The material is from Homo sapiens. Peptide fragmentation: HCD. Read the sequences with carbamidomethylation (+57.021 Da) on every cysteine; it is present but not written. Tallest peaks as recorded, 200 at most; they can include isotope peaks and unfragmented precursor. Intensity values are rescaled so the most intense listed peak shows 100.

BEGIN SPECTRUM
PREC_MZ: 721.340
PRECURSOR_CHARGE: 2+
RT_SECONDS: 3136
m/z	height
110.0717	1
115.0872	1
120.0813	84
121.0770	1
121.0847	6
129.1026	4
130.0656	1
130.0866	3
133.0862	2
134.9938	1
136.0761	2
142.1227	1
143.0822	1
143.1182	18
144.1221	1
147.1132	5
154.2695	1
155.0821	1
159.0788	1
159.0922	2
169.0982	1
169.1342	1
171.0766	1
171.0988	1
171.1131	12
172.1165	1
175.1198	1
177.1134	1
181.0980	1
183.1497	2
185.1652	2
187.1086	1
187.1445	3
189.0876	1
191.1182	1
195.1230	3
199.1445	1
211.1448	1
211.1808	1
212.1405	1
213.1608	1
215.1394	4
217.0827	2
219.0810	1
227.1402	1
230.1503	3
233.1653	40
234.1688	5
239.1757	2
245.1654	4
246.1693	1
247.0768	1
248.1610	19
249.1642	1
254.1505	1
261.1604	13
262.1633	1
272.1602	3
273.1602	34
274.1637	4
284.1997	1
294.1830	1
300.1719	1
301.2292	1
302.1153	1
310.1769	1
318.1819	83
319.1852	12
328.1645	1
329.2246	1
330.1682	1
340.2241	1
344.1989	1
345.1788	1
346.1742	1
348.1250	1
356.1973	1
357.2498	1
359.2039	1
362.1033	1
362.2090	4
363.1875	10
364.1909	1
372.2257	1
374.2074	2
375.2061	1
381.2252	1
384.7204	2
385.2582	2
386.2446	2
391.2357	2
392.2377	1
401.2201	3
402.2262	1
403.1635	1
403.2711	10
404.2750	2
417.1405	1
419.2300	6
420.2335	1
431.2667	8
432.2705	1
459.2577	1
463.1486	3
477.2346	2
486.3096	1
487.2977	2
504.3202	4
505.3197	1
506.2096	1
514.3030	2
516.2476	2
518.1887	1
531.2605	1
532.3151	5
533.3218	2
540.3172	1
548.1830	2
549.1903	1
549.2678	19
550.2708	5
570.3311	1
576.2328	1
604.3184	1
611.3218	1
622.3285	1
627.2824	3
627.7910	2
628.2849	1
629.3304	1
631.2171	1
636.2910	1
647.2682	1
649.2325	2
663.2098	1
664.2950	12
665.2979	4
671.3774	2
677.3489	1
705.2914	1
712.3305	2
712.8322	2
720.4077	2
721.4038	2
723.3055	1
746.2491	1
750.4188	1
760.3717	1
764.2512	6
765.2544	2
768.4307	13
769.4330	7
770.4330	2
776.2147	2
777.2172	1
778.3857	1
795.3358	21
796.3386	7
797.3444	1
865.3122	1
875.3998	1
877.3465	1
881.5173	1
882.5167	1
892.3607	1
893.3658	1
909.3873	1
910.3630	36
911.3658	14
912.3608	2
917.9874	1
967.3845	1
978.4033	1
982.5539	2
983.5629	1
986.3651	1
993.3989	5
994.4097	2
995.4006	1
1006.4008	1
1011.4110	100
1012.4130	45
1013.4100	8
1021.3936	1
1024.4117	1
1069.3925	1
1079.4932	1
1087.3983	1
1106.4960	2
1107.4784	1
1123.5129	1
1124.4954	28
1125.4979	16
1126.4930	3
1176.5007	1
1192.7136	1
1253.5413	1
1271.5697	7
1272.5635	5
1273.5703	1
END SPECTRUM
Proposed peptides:
#1 GLFITDMDWDTK - confident
PTMs: none | Chemical formula: C65H96N14O21S | Explained intensity: 81% | Bond coverage: 10 of 11 | Taxon: Homo sapiens | Order not fixed by the main ion series: G1-L2
Peak annotations: 120.08 = immonium F; 121.08 = immonium F 13C; 129.10 = y1-H2O; 130.09 = y1-NH3; 143.12 = a2; 144.12 = a2 13C; 147.11 = y1; 159.09 = immonium W; 171.11 = b2; 172.12 = b2 13C; 187.14 = int(IT-CO); 189.09 = int(TD-CO); 215.14 = int(IT); 217.08 = int(TD); 219.08 = int(DM-CO); 230.15 = y2-H2O; 233.17 = int(LF-CO); 234.17 = int(LF-CO) 13C; 247.08 = int(DM); 248.16 = y2; 249.16 = y2 13C; 261.16 = int(LF); 262.16 = int(LF) 13C; 300.17 = b3-H2O; 302.12 = int(DW); 318.18 = b3; 319.19 = b3 13C; 330.17 = int(ITD); 344.20 = int(FIT-H2O); 345.18 = y3-H2O; 348.13 = int(TDM); 362.10 = int(DMD); 362.21 = int(FIT); 363.19 = y3; 364.19 = y3 13C; 403.16 = int(WDT); 403.27 = a4; 404.28 = a4 13C; 417.14 = int(DWD); 431.27 = b4; 432.27 = b4 13C; 463.15 = int(TDMD); 477.23 = int(FITD); 504.32 = a5; 505.32 = a5 13C; 506.21 = y8²⁺; 514.30 = b5-H2O; 518.19 = int(DWDT); 531.26 = y4-H2O; 532.32 = b5; 533.32 = b5 13C; 548.18 = int(DMDW); 549.19 = int(DMDW) 13C; 549.27 = y4; 550.27 = y4 13C; 627.28 = y10-H2O²⁺; 629.33 = b6-H2O; 636.29 = y10²⁺; 647.27 = y5-NH3; 664.30 = y5; 665.30 = y5 13C; 712.33 = prec-H2O²⁺; 712.83 = prec-H2O²⁺ 13C; 760.37 = b7-H2O; 778.39 = b7; 795.34 = y6; 796.34 = y6 13C; 797.34 = y6 13C2; 875.40 = b8-H2O; 892.36 = y7-H2O; 893.37 = y7-H2O 13C; 910.36 = y7; 911.37 = y7 13C; 993.40 = y8-H2O; 994.41 = y8-H2O 13C; 1011.41 = y8; 1012.41 = y8 13C; 1013.41 = y8 13C2; 1079.49 = b9; 1107.48 = y9-NH3; 1124.50 = y9; 1125.50 = y9 13C; 1126.49 = y9 13C2; 1176.50 = b10-H2O; 1271.57 = y10; 1272.56 = y10 13C; 1273.57 = y10 13C2